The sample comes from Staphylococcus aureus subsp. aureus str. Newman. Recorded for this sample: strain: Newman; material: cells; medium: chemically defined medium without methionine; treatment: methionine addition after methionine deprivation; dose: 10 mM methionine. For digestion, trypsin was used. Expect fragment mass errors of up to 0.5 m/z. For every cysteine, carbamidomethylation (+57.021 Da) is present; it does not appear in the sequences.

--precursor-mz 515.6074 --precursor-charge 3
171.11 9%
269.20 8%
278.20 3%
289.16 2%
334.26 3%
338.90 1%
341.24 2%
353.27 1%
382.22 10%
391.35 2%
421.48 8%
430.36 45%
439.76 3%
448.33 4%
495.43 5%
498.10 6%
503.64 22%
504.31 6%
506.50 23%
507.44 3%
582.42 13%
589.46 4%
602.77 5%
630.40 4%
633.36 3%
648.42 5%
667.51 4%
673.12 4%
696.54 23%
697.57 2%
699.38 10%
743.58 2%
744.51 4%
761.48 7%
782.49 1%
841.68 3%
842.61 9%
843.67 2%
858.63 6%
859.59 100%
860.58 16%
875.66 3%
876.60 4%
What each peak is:
m/z 341.24: y3
m/z 171.11: y3++
m/z 504.31: y4
m/z 667.51: y5
m/z 334.26: y5++
m/z 782.49: y6
m/z 633.36: y11++
m/z 589.46: b5
m/z 382.22: b7++
m/z 439.76: b8++
m/z 602.77: b10++
m/z 699.38: b12++
Candidate peptides:
  IR(+10)PVISSDYYGK(+8)E - near certain, 99%
Modifications: a heavy SILAC label on R2 and a heavy SILAC label on K12 | Share of listed intensity explained: 15% | Protein: DNA-directed RNA polymerase subunit omega (rpoZ, P66725) | Stretches of unproven order: I1-R2, P3-I5, G11-K12